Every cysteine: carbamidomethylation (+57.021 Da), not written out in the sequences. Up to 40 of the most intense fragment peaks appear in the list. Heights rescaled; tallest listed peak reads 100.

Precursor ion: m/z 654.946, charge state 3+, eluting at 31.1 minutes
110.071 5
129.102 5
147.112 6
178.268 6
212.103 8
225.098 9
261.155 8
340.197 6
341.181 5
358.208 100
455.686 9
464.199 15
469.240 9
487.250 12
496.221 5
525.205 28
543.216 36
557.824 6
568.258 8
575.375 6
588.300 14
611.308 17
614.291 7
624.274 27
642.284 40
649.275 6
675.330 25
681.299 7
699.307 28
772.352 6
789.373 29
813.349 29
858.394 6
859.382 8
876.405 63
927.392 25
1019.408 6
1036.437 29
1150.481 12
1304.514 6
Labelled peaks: 110.071: imm(H) | 129.102: y1-H2O | 147.112: y1 | 212.103: int(PN) | 225.098: b2 | 261.155: y2 | 340.197: y3-H2O | 341.181: y3-NH3 | 358.208: y3 | 455.686: b10-NH3++ | 464.199: b10++ | 469.240: y4-H2O | 487.250: y4 | 525.205: b6-H2O | 543.216: b6 | 588.300: y5 | 614.291: a7 | 624.274: b7-H2O | 642.284: b7 | 649.275: p-NH3+++ | 675.330: y6 | 681.299: b8-H2O | 699.307: b8 | 772.352: y7-NH3 | 789.373: y7 | 813.349: b9 | 858.394: y8-H2O | 859.382: y8-NH3 | 876.405: y8 | 927.392: b10 | 1019.408: y9-NH3 | 1036.437: y9 | 1150.481: y10 | 1304.514: y12-NH3
Peptide candidates:
#1 HSSSGSVGNNCSNSTEPNK [very high]
Monoisotopic mass: 1961.8133 Da | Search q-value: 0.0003 | Protein's organism: Saccharomyces cerevisiae | Precursor neutral mass: 1961.816 Da

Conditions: The sample originates from Saccharomyces cerevisiae. Crosslinking mass spectrometry of recombinant budding yeast proteins to map how the shugoshin Sgo1 binds the condensin subunit Ycg1. Full-length Sgo1 with the condensin holo-complex, and an Sgo1 fragment (350-590) with a Ycg1-Brn1 subcomplex, were crosslinked with BS3 or EDC and the crosslinked bands were digested and analysed. Experimental condition: material: recombinant full-length Sgo1 with condensin holo-complex; treatment: BS3 crosslinking; extract: gel band, GluC then trypsin digest. Digest: trypsin. Acquisition instrument: Orbitrap Fusion Lumos.